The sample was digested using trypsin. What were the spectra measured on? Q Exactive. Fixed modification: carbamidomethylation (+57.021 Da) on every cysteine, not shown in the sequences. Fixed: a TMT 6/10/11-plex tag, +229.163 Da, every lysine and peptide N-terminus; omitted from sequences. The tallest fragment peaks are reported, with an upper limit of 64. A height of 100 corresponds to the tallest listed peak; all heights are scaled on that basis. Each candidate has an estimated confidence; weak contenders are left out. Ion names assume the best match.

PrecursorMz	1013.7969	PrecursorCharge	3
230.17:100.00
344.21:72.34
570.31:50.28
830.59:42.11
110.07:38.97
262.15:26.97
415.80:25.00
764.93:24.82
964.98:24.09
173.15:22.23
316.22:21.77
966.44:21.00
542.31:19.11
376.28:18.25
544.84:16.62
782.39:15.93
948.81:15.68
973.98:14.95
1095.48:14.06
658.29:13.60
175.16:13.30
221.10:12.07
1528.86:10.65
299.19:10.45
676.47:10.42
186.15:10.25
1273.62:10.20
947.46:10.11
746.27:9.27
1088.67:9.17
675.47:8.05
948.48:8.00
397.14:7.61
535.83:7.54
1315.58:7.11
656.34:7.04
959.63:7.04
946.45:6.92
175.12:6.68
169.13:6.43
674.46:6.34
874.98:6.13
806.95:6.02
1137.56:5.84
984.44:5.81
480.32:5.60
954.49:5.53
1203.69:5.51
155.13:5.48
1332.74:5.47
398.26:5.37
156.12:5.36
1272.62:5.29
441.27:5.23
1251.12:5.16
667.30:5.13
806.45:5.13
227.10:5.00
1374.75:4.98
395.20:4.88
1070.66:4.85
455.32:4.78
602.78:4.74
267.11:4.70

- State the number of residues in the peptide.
  19 residues in total.

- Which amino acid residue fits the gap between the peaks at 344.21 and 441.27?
  Taking the difference yields 97.06, in agreement with proline (P), residue mass 97.05.

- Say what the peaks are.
    376.28 y1
  830.59 y3
  415.80 y3^2+
  959.63 y4
  480.32 y4^2+
  1088.67 y5
  544.84 y5^2+
  1203.69 y6
  1332.74 y7
  1528.86 y9
  764.93 y9^2+
  344.21 b1
  441.27 b2
  570.31 b3
  782.39 b5
  1070.66 y5-H2O
  535.83 y5-H2O^2+
  806.45 y10-H3PO4^2+
  874.98 y11-H3PO4^2+
  966.44 b7-H3PO4
  1095.48 b8-H3PO4
  316.22 a1
  542.31 a3
  227.10 internal PE
  267.11 internal EH
  455.32 internal PK
  110.07 imm H
  230.17 tag ion
  806.95 y10-H3PO4^2+ 13C

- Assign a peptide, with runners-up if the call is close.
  {"NPEPDS(ph)DEHT(ph)PVEDEEPKK": "99%"}

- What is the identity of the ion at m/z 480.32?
  m/z 480.32 is y4^2+: the last 4 residues (EPKK), charge 2+.

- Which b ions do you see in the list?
  b1, b2, b3 and b5.

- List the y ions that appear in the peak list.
  y1, y3, y4, y5, y6, y7 and y9.